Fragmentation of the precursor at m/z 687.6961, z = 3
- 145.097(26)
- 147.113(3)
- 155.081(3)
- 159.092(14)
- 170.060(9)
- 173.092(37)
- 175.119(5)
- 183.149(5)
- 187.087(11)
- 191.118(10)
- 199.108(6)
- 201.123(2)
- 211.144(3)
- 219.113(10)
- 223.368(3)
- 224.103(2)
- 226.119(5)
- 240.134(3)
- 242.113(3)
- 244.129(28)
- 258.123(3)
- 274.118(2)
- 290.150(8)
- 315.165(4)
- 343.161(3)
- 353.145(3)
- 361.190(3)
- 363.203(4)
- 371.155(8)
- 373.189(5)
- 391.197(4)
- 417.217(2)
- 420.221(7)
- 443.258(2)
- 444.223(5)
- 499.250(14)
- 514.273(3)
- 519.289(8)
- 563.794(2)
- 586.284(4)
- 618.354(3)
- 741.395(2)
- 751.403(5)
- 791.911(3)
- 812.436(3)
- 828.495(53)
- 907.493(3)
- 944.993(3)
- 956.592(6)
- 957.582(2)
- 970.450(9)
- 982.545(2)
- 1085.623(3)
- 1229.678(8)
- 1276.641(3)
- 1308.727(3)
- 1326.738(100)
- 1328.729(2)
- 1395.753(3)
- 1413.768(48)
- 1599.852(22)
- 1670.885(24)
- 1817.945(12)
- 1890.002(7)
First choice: TAAFAWSPGSEKPLVVSGTR (0.99)
Mods: none
Formula: C93H145N25O28
Theoretical neutral mass: 2060.0691 Da
Error: -1.3 ppm
Intensity explained: 85%
Bonds covered: 14 of 19
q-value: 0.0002
Observed mass: 2060.066 Da
Order taken from the database: T1-A2, G9-S10, P13-L14, S17-T19
Peak identities:
y1 +R	175.119
y4 +SGT	420.221
y5 +V	519.289
y6 +V	618.354
y8 +PL	828.495
y9 +K	956.592
y10 +E	1085.623
y12 +GS	1229.678
y13 +P	1326.738
y14 +S	1413.768
y15 +W	1599.852
y16 +A	1670.885
y17 +F	1817.945
y18 2+ +A	944.993
b2 +TA	173.092
b3 +A	244.129
b4 +F	391.197
y13-H2O	1308.727
y14-H2O	1395.753
y15-NH3 2+	791.911
b2-H2O	155.081
b3-H2O	226.119
b4-H2O	373.189
b5-H2O	444.223
b16-H2O 2+	812.436
a2	145.097
a4	363.203
internal-PL-CO	183.149
internal-AF-CO	191.118
internal-PL	211.144
internal-AF	219.113
internal-SPG-H2O	224.103
internal-SPG	242.113
internal-AW	258.123
internal-WS	274.118
internal-AAF	290.150
internal-AAFA	361.190
internal-PGSE	371.155
internal-PGSEK	499.250
W immonium	159.092

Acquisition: The sample originates from Verticillium dahliae JR2. Recorded for this sample: strain: JR2; material: mycelium; medium: simulated xylem medium; time: 2 days; extract: GFP pull-down eluate. The proteins were cleaved with trypsin. The instrument used was Q Exactive HF. These are deconvoluted peaks, so an ion of higher charge, the precursor included, can appear at its 1+ m/z.